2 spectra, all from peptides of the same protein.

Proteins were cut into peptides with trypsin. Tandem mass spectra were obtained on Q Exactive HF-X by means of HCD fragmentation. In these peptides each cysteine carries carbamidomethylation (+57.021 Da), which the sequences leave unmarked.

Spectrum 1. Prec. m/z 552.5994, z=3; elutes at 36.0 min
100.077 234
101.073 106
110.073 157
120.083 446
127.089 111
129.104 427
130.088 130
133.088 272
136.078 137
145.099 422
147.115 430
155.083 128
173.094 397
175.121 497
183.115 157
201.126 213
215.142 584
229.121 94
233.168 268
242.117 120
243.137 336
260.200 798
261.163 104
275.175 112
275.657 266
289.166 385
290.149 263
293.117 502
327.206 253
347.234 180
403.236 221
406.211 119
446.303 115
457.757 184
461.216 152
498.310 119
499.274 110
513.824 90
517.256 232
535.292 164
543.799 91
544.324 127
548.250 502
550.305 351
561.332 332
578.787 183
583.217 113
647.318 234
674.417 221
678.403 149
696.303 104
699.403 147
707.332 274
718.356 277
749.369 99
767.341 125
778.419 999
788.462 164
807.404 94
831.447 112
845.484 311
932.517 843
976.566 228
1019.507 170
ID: IEPCHGMIAVSGDNR, confident
Fragment ions: 110.073 [Imm-H] | 175.121 [y1] | 215.142 [a2] | 243.137 [b2] | 289.166 [y2] | 461.216 [y4] | 548.250 [y5] | 578.787 [y11++] | 583.217 [PCHGM internal] | 647.318 [y6] | 696.303 [PCHGMI internal] | 707.332 [y13++] | 718.356 [y7] | 831.447 [y8] | 1019.507 [y10]
Further peaks fit a co-eluting peptide: ATSGNIDVTVK, charge 2, m/z 552.81; its peaks: 147.115 [y1] | 173.094 [b2] | 347.234 [y3] | 446.303 [y4] | 561.332 [y5] | 674.417 [y6] | 788.462 [y7] | 845.484 [y8] | 932.517 [y9]

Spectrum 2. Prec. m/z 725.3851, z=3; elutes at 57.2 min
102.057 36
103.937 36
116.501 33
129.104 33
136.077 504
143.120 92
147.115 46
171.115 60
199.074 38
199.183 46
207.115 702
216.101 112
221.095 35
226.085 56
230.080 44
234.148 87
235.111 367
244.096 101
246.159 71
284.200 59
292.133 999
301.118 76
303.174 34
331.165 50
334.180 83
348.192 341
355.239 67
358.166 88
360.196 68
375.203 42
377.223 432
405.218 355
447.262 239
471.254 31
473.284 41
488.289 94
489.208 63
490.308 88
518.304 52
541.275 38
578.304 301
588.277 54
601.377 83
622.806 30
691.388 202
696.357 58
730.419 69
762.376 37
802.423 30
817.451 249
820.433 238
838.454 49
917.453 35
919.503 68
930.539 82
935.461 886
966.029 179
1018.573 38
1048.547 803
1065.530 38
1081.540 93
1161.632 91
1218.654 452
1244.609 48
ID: NEPVRIDEQYLSEIIEAR, confident
Fragment ions: 102.057 [Imm-E] | 136.077 [Imm-Y] | 216.101 [a2] | 226.085 [b2-H2O] | 244.096 [b2] | 246.159 [y2] | 358.166 [IDE internal] | 375.203 [y3] | 405.218 [QYL internal] | 488.289 [y4] | 541.275 [b9++] | 601.377 [y5] | 622.806 [b10++] | 730.419 [y6] | 817.451 [y7] | 930.539 [y8] | 935.461 [b8-H2O] | 966.029 [y16++] | 1081.540 [b9] | 1244.609 [b10]

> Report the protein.
Cell division protein FtsA (ftsA, A0AAW9K7F0, Carnobacterium maltaromaticum).

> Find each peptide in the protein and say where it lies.
IEPCHGMIAVSGDNR (86-100), NEPVRIDEQYLSEIIEAR (281-298).

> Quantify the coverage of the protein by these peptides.
They cover 33 of 438 residues (8%).